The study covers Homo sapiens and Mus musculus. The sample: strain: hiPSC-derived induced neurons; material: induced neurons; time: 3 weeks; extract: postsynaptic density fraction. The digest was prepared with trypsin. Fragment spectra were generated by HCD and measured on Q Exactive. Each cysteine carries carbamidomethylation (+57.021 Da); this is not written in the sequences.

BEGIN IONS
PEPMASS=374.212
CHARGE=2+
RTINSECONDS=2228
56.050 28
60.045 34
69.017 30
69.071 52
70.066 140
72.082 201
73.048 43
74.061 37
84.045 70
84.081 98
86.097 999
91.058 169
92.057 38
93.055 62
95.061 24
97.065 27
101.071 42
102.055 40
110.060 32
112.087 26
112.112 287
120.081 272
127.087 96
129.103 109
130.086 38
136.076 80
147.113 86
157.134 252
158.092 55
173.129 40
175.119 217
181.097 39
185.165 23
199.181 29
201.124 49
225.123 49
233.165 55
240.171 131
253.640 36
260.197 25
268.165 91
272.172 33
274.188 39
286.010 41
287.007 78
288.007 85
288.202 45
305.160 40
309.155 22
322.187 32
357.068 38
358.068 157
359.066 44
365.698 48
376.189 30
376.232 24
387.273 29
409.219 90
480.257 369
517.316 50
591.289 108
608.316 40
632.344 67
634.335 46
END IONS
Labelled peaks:
175.119: y1
322.187: y2
409.219: y3
480.257: y4
268.165: b3
158.092: y1-NH3
305.160: y2-NH3
127.087: a2
240.171: a3
365.698: p-NH3++
60.045: immonium S
70.066: immonium P
86.097: immonium L/I
112.087: immonium R-NH3
120.081: immonium F
Suggested sequence: PGLASFR
Match confidence: 60%